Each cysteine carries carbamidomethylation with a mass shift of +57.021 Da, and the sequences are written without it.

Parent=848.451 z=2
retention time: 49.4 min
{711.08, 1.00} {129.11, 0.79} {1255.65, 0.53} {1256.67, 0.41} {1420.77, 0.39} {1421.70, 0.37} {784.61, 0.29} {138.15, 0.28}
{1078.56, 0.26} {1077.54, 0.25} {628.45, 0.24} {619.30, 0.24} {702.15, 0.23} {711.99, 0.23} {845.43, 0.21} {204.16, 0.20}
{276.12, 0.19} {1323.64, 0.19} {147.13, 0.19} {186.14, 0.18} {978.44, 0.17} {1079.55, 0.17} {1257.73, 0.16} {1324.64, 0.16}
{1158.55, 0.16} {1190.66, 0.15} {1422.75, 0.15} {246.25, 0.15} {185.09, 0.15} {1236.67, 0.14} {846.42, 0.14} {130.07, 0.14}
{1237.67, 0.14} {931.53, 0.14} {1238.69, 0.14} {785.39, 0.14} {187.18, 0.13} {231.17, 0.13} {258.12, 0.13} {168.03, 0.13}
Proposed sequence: KFPSGTFEQVSQ[Deamidated]LVK (likely) / KFPSGTFEQ[Deamidated]VSQLVK (long shot)
The fragments leave the site open.
Species: Homo sapiens
Observed mass: 1694.887 Da
Matched peaks for the leading candidate: {"y13^2": 711.08, "y1-H2O": 129.11, "y13": 1420.77, "y13 13C": 1421.70, "y14^2": 784.61, "y9": 1078.56, "y11^2": 619.30, "b2": 276.12, "y12": 1323.64, "y1": 147.13, "y9 13C": 1079.55, "y12 13C": 1324.64, "b11-H2O": 1190.66, "y2": 246.25, "y11": 1236.67, "y11 13C": 1237.67, "y8": 931.53, "b2-H2O": 258.12}

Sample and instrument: Sample from Homo sapiens. Proteins were digested with trypsin. These are HCD spectra acquired on Orbitrap Fusion Lumos. Fragments were measured at unit resolution, so match them within 0.5 m/z.